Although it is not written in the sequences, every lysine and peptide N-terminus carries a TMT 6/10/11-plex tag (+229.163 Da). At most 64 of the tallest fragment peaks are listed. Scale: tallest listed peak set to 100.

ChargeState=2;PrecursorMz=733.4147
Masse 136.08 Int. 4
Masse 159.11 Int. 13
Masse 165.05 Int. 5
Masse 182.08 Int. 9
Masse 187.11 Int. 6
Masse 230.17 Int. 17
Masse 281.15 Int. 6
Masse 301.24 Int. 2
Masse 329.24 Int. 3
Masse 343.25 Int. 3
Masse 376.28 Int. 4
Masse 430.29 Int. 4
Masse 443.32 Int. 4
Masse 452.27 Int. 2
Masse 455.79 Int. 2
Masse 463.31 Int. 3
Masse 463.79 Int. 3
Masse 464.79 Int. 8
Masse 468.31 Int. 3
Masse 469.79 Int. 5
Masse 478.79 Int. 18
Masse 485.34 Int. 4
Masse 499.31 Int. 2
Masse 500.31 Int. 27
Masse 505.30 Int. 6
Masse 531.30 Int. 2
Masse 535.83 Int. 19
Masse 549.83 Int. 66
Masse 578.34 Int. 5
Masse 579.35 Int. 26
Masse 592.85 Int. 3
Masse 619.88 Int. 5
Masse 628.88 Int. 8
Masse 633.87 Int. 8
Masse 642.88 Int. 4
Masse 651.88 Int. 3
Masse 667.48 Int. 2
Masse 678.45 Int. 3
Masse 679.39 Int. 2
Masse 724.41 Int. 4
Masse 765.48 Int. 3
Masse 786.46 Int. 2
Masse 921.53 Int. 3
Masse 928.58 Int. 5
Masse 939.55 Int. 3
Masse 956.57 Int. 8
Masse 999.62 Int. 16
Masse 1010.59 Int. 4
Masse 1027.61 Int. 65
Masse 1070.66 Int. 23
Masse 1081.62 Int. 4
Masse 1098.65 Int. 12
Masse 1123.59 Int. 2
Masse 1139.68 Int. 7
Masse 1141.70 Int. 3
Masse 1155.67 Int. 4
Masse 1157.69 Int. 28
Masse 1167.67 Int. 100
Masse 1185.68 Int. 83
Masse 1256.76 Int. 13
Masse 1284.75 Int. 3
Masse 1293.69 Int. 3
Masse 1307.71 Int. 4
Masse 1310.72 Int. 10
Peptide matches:
  VRPISSSAASVY	99%
Modified residues: only the fixed ones; Formula: C62[13C]4H109N16[15N]O20; Theoretical neutral mass: 1464.8139 Da; Precursor error: +0.6 ppm; Matched intensity: 75%; Backbone bonds with an ion: 7 of 11; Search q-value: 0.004; Residues the ladder does not order: P3-S7
Matched peaks: y1 (182.08), y2 (281.15), b1 (329.24), b2 (485.34), b7 (956.57), b7++ (478.79), b8 (1027.61), b9 (1098.65), b9++ (549.83), b10 (1185.68), b11 (1284.75), b11++ (642.88), b2-NH3 (468.31), b4-NH3 (678.45), b5-NH3 (765.48), b7-NH3 (939.55), b7-H2O++ (469.79), b8-NH3 (1010.59), b8-H2O++ (505.30), b9-NH3 (1081.62), b10-H2O (1167.67), b11-H2O++ (633.87), a1 (301.24), a7 (928.58), a8 (999.62), a9 (1070.66), a10 (1157.69), a11 (1256.76), precursor-H2O++ (724.41), int(SV-CO) (159.11), int(SV) (187.11), imm. Y (136.08), cleaved tag (230.17)

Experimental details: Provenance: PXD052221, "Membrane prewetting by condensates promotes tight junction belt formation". Sampled organism(s): Canis lupus familiaris. Sample conditions: strain: MDCK-II. The peptides come from proteins digested with trypsin. Mass spectrometer: Orbitrap Fusion Lumos.